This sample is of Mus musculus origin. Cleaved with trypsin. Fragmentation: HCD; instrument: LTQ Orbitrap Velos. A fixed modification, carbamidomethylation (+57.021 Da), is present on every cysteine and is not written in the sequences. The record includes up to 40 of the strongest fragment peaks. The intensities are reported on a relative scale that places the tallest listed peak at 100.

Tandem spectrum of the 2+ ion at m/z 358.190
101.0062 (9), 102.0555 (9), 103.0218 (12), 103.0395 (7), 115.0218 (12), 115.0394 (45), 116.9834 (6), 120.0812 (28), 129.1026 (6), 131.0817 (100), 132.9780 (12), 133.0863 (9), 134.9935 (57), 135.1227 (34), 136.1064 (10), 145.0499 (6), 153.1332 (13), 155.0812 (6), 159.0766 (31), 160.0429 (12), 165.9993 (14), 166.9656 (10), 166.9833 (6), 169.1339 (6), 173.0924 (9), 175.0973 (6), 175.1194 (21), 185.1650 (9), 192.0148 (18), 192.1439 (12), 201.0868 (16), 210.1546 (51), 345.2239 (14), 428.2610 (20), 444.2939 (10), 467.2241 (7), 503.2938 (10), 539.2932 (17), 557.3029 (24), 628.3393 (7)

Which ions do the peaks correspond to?
153.13 y1 +K(+6)
210.15 y2 +G
428.26 y4 +AF
557.30 y5 +E
628.34 y6 +A
159.08 b2 +SA
135.12 y1-H2O
136.11 y1-NH3
192.14 y2-H2O
539.29 y5-H2O
131.08 a2
173.09 int. AE-CO
201.09 int. AE
102.06 E immonium
120.08 F immonium

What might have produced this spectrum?
1. SAEAFGK(+6) (prob. 99%)

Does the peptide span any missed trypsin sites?
No missed cleavages.

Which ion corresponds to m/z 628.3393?
The peak at m/z 628.3393 comes from y6, that is, the last 6 residues (AEAFGK), charge 1+.

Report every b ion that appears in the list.
b2.